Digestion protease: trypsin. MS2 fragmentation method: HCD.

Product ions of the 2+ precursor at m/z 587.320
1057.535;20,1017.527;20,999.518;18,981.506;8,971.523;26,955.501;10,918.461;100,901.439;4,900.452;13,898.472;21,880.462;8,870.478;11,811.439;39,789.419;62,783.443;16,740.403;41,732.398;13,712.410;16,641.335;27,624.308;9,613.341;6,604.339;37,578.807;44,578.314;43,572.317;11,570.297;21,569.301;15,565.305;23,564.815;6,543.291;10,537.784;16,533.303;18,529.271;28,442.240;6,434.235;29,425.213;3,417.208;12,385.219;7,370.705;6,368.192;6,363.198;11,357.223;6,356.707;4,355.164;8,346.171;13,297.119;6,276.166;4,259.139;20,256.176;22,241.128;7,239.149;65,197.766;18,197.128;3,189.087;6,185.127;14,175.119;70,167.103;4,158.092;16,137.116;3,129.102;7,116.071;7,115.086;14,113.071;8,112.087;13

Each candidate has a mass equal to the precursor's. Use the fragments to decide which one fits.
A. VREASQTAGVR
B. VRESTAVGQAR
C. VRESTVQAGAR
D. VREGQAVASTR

Best fit: D
Series b and y, matched ions: 9 for A, 7 for B, 7 for C and 20 for D.

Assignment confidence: high
Peak identities: 175.119 -> y1; 276.166 -> y2; 363.198 -> y3; 434.235 -> y4; 533.303 -> y5; 604.339 -> y6; 732.398 -> y7; 789.419 -> y8; 918.461 -> y9; 537.784 -> y10++; 256.176 -> b2; 385.219 -> b3; 442.240 -> b4; 570.297 -> b5; 641.335 -> b6; 740.403 -> b7; 370.705 -> b7++; 811.439 -> b8; 898.472 -> b9; 999.518 -> b10; 158.092 -> y1-NH3; 259.139 -> y2-NH3; 346.171 -> y3-NH3; 417.208 -> y4-NH3; 900.452 -> y9-H2O; 901.439 -> y9-NH3; 1057.535 -> y10-NH3; 529.271 -> y10-NH3++; 239.149 -> b2-NH3; 368.192 -> b3-NH3; 425.213 -> b4-NH3; 624.308 -> b6-NH3; 880.462 -> b9-H2O; 981.506 -> b10-H2O; 357.223 -> a3; 613.341 -> a6; 712.410 -> a7; 783.443 -> a8; 870.478 -> a9; 971.523 -> a10; 578.314 -> precursor-H2O++; 578.807 -> precursor-NH3++; 189.087 -> ST internal; 112.087 -> imm R-NH3